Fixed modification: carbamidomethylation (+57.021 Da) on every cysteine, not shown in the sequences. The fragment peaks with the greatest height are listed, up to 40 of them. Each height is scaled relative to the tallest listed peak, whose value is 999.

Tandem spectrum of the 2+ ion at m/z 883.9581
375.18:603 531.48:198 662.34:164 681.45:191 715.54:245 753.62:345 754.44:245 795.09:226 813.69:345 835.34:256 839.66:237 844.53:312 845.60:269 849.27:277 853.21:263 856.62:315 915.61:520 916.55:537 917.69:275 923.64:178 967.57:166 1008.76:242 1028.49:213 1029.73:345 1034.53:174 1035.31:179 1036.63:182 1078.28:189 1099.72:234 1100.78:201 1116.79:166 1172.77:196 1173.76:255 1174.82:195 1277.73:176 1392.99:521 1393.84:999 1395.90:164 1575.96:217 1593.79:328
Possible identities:
1. DFFNAGSLAEQLVSIR	0.90
Monoisotopic mass: 1765.8999 Da
Precursor error: +1.0 ppm
Cleavages seen: 6 of 15
Measured neutral mass: 1765.902 Da
Annotated peaks: 375.18: y3, 715.54: y6, 835.34: b8-NH3, 844.53: y7, 915.61: y8, 923.64: b9, 1028.49: y9, 1034.53: b10-H2O, 1172.77: y11, 1392.99: b13, 1575.96: b15-NH3

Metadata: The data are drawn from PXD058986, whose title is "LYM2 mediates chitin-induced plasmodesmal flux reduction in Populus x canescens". Source species: Populus tremula x Populus alba. Sample details: strain: INRA 717-1B4; material: leaf; extract: chitin bead affinity pull-down, SDS-PAGE gel slice in-gel tryptic digest. Peptides were produced with trypsin as the protease. Measured on LTQ Orbitrap Velos. Fragment tolerance: 0.5 m/z.